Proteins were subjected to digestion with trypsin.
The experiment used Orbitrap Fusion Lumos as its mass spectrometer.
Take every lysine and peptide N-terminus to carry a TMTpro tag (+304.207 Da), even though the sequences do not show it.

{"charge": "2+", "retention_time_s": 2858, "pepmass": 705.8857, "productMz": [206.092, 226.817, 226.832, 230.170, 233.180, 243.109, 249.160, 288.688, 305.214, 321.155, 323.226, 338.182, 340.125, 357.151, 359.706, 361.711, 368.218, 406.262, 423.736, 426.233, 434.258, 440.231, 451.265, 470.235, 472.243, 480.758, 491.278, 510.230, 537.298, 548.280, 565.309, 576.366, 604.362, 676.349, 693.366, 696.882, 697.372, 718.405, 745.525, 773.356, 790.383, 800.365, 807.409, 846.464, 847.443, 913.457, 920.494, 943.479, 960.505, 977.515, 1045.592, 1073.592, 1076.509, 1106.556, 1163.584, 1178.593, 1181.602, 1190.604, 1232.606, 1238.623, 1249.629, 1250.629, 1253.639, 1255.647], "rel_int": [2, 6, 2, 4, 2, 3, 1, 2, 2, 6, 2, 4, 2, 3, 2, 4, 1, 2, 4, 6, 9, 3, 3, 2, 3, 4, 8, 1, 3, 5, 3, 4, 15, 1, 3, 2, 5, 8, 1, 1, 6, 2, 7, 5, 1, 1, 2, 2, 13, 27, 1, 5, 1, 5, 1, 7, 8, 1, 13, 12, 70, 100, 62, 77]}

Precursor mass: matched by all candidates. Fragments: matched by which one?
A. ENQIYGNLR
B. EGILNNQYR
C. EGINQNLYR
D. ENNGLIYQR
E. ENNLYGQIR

C, which is EGINQNLYR. Ion matches (b and y): 4 for A, 8 for B, 14 for C, 2 for D and 2 for E.

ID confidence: 0.99
Assignments:
y2	338.182
y3	451.265
y4	565.309
y5	693.366
y6	807.409
y7	920.494
y8	977.515
b1	434.258
b2	491.278
b3	604.362
b4	718.405
b5	846.464
b6	960.505
b7	1073.592
y2-NH3	321.155
y4-NH3	548.280
y6-NH3	790.383
b6-NH3	943.479
a1	406.262
a3	576.366
a7	1045.592
precursor-H2O++	696.882
precursor-NH3++	697.372
int(NQN)	357.151
int(INQN)	470.235
cleaved tag	305.214